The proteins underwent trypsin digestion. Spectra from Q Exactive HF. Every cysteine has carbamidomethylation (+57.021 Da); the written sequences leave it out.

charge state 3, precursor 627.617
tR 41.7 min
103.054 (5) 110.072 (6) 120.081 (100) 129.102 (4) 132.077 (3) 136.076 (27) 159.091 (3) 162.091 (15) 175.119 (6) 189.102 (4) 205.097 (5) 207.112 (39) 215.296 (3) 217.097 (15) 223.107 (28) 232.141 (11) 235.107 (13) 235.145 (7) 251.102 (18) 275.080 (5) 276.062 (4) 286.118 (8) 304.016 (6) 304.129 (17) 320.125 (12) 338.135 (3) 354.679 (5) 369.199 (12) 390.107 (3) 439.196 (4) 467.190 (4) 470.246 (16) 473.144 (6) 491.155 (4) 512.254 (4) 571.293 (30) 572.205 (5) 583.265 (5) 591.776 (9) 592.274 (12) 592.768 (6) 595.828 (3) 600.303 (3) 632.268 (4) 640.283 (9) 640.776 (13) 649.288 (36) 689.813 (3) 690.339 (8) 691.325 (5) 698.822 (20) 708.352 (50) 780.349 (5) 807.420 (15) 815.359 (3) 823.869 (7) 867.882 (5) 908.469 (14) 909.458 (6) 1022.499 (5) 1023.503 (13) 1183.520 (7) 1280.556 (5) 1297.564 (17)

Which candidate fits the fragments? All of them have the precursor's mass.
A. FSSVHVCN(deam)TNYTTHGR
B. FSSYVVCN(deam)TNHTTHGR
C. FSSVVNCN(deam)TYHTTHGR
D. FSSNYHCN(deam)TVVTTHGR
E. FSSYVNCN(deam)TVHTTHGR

(E)

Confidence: probable
Assignments: 110.072 (immonium H) | 120.081 (immonium F) | 136.076 (immonium Y) | 175.119 (y1+) | 207.112 (a2+) | 217.097 (b2-H2O+) | 223.107 (internal SY-CO) | 232.141 (y2+) | 235.107 (b2+) | 251.102 (internal SY) | 275.080 (internal NC) | 276.062 (internal CN(deam)) | 304.129 (b3-H2O+) | 320.125 (internal SSY-H2O) | 338.135 (internal SSY) | 354.679 (y6++) | 369.199 (y3+) | 390.107 (internal NCN(deam)) | 467.190 (b4-H2O+) | 470.246 (y4+) | 491.155 (internal NCN(deam)T) | 512.254 (y9++) | 571.293 (y5+) | 583.265 (y10-H2O++) | 640.283 (y11-H2O++) | 640.776 (y11-NH3++) | 649.288 (y11++) | 689.813 (y12-H2O++) | 690.339 (y6-H2O+) | 691.325 (y6-NH3+) | 698.822 (y12++) | 708.352 (y6+) | 780.349 (y13++) | 807.420 (y7+) | 815.359 (y14-NH3++) | 823.869 (y14++) | 908.469 (y8+) | 1023.503 (y9+) | 1183.520 (y10+) | 1297.564 (y11+)